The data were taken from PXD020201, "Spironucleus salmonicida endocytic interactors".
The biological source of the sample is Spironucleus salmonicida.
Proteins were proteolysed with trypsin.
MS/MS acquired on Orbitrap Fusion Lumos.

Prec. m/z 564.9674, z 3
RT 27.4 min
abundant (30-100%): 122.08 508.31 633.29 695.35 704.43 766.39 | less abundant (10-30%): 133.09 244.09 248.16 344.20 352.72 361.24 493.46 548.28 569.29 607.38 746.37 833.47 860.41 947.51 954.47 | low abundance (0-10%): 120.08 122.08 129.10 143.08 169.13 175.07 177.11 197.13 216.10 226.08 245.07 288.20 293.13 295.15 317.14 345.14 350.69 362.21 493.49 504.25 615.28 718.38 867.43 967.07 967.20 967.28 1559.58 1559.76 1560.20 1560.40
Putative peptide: KM(+15.99)IDEINEPVFLTK
Reliability: 99%
Competing matches: none
Mods: oxidation on M2
Formula: C76H125N17O24S
Error: -0.0 ppm
Explained intensity: 55%
Neutral mass: 1691.880 Da
Order not fixed by the main ion series: K1-D4, T13-K14
Interpreted peaks:
y2: 248.16
y3: 361.24
y4: 508.31
y5: 607.38
y6: 704.43
y6++: 352.72
y7: 833.47
y8: 947.51
b4: 504.25
b5: 633.29
b5++: 317.14
b6: 746.37
b7: 860.41
y1-H2O: 129.10
b5-CH4SO: 569.29
b5-H2O: 615.28
a6: 718.38
internal PV-CO: 169.13
internal PV: 197.13
internal NE-CO: 216.10
internal NE-H2O: 226.08
internal NE: 244.09
internal DE: 245.07
internal PVF: 344.20
internal FLT: 362.21
immonium F: 120.08